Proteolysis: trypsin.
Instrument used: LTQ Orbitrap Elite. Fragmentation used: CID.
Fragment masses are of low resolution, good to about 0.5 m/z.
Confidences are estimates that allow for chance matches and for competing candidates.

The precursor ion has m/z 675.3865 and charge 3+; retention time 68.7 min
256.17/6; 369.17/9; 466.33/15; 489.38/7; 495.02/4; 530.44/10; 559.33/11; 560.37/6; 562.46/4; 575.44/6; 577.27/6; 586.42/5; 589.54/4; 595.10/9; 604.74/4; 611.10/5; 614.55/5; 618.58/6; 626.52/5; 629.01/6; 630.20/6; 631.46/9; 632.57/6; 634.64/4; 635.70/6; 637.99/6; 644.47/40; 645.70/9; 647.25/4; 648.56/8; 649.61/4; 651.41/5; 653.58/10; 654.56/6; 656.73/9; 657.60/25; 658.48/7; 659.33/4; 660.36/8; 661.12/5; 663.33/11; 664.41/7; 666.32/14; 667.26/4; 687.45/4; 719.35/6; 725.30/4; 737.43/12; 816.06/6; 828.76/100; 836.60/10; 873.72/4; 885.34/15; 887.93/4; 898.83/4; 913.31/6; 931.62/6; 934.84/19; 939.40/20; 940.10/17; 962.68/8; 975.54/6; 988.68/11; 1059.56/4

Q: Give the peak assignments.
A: 489.38 (y4), 687.45 (y6), 931.62 (y8), 988.68 (y9), 1059.56 (y10), 530.44 (y10^2), 595.10 (y11^2), 644.47 (y12^2), 828.76 (y16^2), 885.34 (y17^2), 934.84 (y18^2), 256.17 (b3), 369.17 (b4), 466.33 (b5), 666.32 (b7), 737.43 (b8), 836.60 (b9), 939.40 (b19^2), 648.56 (b7-18), 660.36 (b14-18^2), 649.61 (b7-18 iso1), 667.26 (b7 iso1)

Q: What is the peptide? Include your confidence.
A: GVVIPVTAVEAGPM(ox)VVTQIK, very strong, 99%

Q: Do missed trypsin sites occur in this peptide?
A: Count: 0.